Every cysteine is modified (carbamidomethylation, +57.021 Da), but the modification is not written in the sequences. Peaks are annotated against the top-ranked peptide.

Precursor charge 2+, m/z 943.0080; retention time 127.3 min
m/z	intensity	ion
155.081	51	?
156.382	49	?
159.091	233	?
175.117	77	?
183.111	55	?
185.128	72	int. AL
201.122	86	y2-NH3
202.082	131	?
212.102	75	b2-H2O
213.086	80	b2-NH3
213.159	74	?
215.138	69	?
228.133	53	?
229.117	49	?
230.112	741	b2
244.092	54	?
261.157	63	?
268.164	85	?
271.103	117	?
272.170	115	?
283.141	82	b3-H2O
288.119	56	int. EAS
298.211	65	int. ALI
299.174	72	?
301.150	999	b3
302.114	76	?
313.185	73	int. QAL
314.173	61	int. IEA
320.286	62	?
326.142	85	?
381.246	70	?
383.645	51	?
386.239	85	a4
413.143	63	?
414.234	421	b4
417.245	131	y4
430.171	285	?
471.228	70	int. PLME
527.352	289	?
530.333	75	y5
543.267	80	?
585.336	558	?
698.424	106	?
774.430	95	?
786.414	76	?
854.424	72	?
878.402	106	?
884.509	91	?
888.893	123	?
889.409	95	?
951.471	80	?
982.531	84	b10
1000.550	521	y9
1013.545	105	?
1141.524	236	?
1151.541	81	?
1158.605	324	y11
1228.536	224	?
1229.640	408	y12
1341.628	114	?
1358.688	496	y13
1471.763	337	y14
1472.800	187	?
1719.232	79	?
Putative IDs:
#1 TQALIEASAPLMEIAQAK	99%
Mods: none | Molecular formula: C82H141N21O27S | Calculated mass: 1884.0026 Da | Precursor mass error: -0.6 ppm | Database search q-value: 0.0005 | Residues whose order the peaks leave open: T1-Q2, S8-A9, L11-E13, A15-K18

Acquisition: Enzyme used for proteolysis: trypsin. Setup: Q Exactive, HCD.